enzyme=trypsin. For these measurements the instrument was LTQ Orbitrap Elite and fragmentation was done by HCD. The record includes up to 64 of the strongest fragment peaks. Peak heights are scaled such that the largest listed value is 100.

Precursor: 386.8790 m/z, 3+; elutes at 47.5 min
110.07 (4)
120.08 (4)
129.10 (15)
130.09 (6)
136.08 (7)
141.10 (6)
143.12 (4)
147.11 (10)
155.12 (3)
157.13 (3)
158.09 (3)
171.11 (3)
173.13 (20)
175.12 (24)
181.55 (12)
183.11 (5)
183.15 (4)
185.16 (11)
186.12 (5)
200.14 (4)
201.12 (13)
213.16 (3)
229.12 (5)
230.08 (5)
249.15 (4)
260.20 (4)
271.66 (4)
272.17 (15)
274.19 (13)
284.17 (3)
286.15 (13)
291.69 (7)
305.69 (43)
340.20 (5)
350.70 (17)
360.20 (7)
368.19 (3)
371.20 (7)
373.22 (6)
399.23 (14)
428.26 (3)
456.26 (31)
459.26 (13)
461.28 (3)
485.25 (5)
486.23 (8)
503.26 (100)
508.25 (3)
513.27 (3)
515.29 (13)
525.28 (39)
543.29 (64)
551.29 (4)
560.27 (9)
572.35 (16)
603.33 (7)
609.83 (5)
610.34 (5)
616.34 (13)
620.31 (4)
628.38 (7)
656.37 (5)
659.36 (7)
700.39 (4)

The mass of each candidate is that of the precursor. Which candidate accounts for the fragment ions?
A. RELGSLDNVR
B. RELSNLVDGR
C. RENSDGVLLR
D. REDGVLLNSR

Option A: RELGSLDNVR. Looking at matched b and y ions, we get 9 for A, 3 for B, 2 for C and 2 for D.

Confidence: confident, 99%
Fragment ions: y1 = 175.12; y2 = 274.19; y4 = 503.26; y5 = 616.34; b2 = 286.15; b3 = 399.23; b4 = 456.26; b5 = 543.29; b6 = 656.37; y1-17 = 158.09; y3-17 = 371.20; y4-18 = 485.25; y4-17 = 486.23; b5-18 = 525.28; a5 = 515.29; a6 = 628.38; int(LG-28) = 143.12; int(LG) = 171.11; int(SL-28) = 173.13; int(SL-18) = 183.11; int(SL) = 201.12; int(LD) = 229.12; int(DN) = 230.08